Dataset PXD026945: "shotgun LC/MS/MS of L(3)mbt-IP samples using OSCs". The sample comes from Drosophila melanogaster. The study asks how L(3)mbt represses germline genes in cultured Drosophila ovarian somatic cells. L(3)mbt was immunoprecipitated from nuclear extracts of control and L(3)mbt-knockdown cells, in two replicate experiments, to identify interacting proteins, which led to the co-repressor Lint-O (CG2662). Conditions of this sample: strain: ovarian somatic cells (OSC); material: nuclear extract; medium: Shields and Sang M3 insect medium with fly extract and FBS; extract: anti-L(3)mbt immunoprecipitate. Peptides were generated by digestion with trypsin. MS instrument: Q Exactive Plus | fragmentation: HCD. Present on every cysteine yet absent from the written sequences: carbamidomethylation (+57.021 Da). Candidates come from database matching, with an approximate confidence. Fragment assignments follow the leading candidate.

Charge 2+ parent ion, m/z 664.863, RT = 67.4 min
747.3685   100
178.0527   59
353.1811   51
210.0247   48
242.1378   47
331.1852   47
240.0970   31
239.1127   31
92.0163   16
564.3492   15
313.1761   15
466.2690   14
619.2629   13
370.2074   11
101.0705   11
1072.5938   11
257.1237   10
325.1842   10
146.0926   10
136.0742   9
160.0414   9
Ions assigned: 101.0705: a1; 136.0742: imm Y; 239.1127: b2-H2O; 240.0970: b2-NH3; 257.1237: b2; 353.1811: b3-NH3; 370.2074: b3; 466.2690: b4-NH3; 564.3492: b5-H2O; 747.3685: y6; 1072.5938: y9
Peptide: QQLIVPPDYQK (confidence 90%)
Elemental formula: C61H97N15O18 | Matched intensity: 52% | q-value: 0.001 | Protein match: Tumor-supressor protein (l(3)mbt, O76931) | Residues: 1022-1032 | Protein's organism: Drosophila melanogaster